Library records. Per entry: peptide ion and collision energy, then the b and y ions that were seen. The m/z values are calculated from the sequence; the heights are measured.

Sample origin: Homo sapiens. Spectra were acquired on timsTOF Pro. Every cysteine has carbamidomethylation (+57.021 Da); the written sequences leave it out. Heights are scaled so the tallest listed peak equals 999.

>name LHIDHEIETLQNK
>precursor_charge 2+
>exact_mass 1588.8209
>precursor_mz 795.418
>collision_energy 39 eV
Mass|height|Annotation
251.150|999|b2
745.363|999|b6
845.473|951|y7
479.261|856|b4
1201.621|856|b10
502.298|793|y4
858.447|729|b7
732.389|619|y6
603.346|587|y5
616.320|587|b5
389.214|555|y3
1329.680|365|b11
1088.537|174|b9
987.489|159|b8

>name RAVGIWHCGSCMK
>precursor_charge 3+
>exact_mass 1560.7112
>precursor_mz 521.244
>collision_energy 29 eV
Mass|height|Annotation
497.319|999|b5
683.399|809|b6
742.268|574|y6
582.237|467|y5
410.732|349|b7²⁺
562.775|342|b10²⁺
490.748|325|b8²⁺
703.312|318|y12²⁺
533.207|277|y8²⁺
384.235|273|b4
519.259|249|b9²⁺
879.327|232|y7
820.458|228|b7
642.790|221|b11²⁺
440.167|169|y7²⁺
525.216|149|y4
371.638|142|y6²⁺
278.153|135|y2
438.184|86|y3
708.310|86|b12²⁺

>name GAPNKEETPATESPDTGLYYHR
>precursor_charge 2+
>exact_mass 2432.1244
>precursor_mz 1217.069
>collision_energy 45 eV
Mass|height|Annotation
468.257|999|b5
827.389|861|b8
1208.569|740|y10
475.241|706|y3
909.458|706|y7
1225.570|465|b12
638.305|379|y4
1121.537|172|y9

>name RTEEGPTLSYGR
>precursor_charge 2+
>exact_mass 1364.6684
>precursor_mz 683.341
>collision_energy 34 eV
Mass|height|Annotation
516.241|999|b4
850.442|818|y8
387.199|733|b3
573.263|685|b5
1191.564|609|b11
1209.575|590|y11
979.484|533|y9
884.447|504|b8
1134.543|495|b10
595.320|466|y5
971.479|457|b9
232.140|409|y2
793.420|400|y7
395.204|304|y3
771.363|228|b7
1108.527|228|y10
482.236|219|y4

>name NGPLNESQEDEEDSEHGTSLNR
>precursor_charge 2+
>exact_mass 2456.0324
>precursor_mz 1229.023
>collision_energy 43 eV
Mass|height|Annotation
289.162|999|y2
840.385|856|b8
1115.508|795|y10
647.347|571|y6
1000.481|571|y9
913.449|469|y8

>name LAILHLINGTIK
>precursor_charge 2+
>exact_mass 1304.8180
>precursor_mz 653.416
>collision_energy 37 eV
Mass|height|Annotation
548.355|999|b5
298.213|915|b3
645.393|814|y6
532.309|453|y5
661.440|378|b6
895.536|378|y8
758.477|361|y7
1008.620|319|y9
888.567|210|b8
418.266|193|y4
361.245|92|y3
1046.636|84|b10

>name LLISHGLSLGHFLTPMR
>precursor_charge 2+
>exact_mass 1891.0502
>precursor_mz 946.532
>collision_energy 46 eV
Mass|height|Annotation
403.212|999|y3
564.350|627|b5
821.488|627|b8
504.260|558|y4
1271.693|488|y11
1158.609|232|y10

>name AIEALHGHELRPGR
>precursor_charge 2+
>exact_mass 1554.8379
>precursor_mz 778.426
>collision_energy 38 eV
Mass|height|Annotation
498.292|999|b5
329.193|796|y3
635.351|780|b6
485.294|749|y4
829.432|734|b8
1227.659|640|b11
314.171|624|b3
1058.560|609|y9
385.208|515|b4
958.474|484|b9
598.378|406|y5
692.373|359|b7
1071.558|343|b10
727.421|328|y6
921.501|328|y8
864.480|312|y7